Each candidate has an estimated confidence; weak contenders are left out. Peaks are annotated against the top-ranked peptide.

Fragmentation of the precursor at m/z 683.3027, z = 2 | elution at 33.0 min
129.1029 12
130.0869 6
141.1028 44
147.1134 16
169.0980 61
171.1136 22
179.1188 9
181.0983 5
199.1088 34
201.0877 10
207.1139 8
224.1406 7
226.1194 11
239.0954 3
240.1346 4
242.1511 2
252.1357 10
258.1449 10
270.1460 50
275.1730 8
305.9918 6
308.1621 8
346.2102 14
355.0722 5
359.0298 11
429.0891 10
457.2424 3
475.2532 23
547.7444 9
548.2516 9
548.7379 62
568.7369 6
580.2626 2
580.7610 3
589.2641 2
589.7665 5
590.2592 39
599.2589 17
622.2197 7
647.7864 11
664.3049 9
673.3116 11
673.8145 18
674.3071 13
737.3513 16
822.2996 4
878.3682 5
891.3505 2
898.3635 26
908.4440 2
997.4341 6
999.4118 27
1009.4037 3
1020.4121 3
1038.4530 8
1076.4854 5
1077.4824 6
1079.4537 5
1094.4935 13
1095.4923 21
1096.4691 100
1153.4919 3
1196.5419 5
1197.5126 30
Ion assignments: 129.10 (y_1-H2O), 130.09 (y_1-NH3), 141.10 (a_2), 147.11 (y_1), 169.10 (b_2), 171.11 (internal PT-CO), 181.10 (internal PT-H2O), 199.11 (internal PT), 201.09 (internal EA), 242.15 (a_3), 252.14 (b_3-H2O), 258.14 (y_2-H2O), 270.15 (b_3), 548.74 (y_9++), 590.26 (y_10-H2O++), 599.26 (y_10++), 647.79 (y_11++), 898.36 (y_7), 999.41 (y_8), 1096.47 (y_9), 1197.51 (y_10)
Potential peptides:
- APTPTC(cam)FDEAQ(deam)K	0.98
Theoretical neutral mass: 1364.5918 Da | Precursor mass error: -0.7 ppm | Bonds covered: 6 of 11 | Protein's organism: Homo sapiens

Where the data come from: The material is from Homo sapiens. The digestion used trypsin. Fragmentation = HCD.